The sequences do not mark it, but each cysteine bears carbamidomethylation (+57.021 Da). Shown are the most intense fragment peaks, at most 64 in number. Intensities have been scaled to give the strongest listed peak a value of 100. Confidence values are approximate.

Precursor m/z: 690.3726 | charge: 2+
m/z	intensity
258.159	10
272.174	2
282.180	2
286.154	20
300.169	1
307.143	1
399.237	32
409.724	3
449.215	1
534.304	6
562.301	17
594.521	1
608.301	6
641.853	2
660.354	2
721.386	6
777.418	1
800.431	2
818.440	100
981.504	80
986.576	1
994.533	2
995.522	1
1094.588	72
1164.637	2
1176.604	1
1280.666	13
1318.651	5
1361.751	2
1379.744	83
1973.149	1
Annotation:
- y2 +CK, 307.143
- y4 +K(hib)S, 608.301
- y5 +I, 721.386
- y6 +P, 818.440
- y6++, 409.724
- y7 +Y, 981.504
- y8 +I, 1094.588
- y9 +W, 1280.666
- b2 +VW, 286.154
- b3 +I, 399.237
- b4 +Y, 562.301
- b7 +PIK(hib), 986.576
- y6-H2O, 800.431
- a2, 258.159
- a4, 534.304
- WI-CO internal, 272.174
- WI internal, 300.169
Proposed peptide: VWIYPIK(hib)SCK - 90%
Modified residues: hydroxyisobutyrylation on K7
Molecular formula: C66H102N14O16S
Precursor error: -0.9 ppm
Bond coverage: 8 of 9
Protein match: Mitochondrial amidoxime reducing component 2 (Mtarc2, Q922Q1)
Species: Mus musculus

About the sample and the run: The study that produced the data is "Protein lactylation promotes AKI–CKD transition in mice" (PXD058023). The biological material was derived from Mus musculus. Sample conditions: material: kidney. Cleavage enzyme: trypsin. Instrument: timsTOF Pro. Peaks come from MaxQuant's processed lists, in which most multiply charged fragments are given as 1+.